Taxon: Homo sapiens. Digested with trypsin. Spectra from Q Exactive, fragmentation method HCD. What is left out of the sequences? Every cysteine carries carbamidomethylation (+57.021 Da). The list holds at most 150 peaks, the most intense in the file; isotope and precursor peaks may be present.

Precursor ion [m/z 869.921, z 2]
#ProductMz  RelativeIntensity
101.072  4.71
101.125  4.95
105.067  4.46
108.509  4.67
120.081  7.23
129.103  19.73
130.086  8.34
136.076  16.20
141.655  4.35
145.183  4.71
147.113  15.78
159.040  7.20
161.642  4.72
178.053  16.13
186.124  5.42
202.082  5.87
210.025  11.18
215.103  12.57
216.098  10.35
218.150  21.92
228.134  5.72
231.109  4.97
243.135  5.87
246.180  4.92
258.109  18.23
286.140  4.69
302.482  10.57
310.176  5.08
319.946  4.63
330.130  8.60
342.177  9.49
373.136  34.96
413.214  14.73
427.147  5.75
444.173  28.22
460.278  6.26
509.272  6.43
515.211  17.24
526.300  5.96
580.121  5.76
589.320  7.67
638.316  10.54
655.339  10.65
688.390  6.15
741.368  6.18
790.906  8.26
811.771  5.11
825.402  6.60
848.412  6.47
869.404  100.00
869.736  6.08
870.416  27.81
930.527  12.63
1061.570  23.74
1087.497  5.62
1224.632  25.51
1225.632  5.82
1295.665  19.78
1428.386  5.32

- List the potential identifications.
  [Carbamyl]-DVDAAYMNKVELEAK
Confidence in the match: 0.90

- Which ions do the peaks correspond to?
  b3 373.136 | b4 444.173 | y10 1224.632 | y9 1061.570 | y2 218.150 | y11 1295.665 | y1-18 129.103 | b2 258.109 | b5 515.211 | immonium Y 136.076 | y1 147.113 | y8 930.527 | internal VD 215.103 | y1-17 130.086 | y14^2 790.906 | y5 589.320 | b1 159.040 | y4 460.278 | y13^2 741.368 | y6 688.390 | internal EL 243.135 | y10+i 1225.632 | internal VDA 286.140